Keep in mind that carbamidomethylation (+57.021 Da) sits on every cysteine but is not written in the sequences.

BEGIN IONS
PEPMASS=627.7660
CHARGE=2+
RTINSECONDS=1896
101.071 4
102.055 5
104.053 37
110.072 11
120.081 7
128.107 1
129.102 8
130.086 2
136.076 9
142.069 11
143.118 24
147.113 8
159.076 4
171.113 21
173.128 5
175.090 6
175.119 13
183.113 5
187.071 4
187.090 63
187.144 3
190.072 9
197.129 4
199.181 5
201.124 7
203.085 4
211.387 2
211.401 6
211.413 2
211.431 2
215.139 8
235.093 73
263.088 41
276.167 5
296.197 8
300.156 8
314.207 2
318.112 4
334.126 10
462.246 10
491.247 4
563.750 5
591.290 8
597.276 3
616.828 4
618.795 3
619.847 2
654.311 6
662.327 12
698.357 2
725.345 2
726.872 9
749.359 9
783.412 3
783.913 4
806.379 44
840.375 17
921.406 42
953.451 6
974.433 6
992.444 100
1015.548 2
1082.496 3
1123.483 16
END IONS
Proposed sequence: MMADGSAEWTR (prob. 0.99)
Modifications: none
Theoretical neutral mass: 1253.5169 Da
Error: +0.4 ppm
Share of listed intensity explained: 59%
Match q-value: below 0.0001
Protein: Glutathione-dependent peroxiredoxin (H16_A3267, Q0K6N0)
Position in protein: 104-114
Precursor neutral mass: 1253.517 Da
What each peak is:
- 102.055: immonium E
- 104.053: immonium M
- 159.076: int SA
- 175.090: int MA-CO
- 175.119: y1
- 187.071: int AD
- 203.085: int MA
- 235.093: a2
- 263.088: b2
- 276.167: y2
- 318.112: int MAD
- 334.126: b3
- 462.246: y3
- 591.290: y4
- 662.327: y5
- 749.359: y6
- 806.379: y7
- 921.406: y8
- 974.433: y9-H2O
- 992.444: y9
- 1123.483: y10

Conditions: The origin of the sample is Cupriavidus necator H16. Enzymatic digestion was performed using trypsin. Spectra were acquired by HCD fragmentation; the instrument was Q Exactive HF.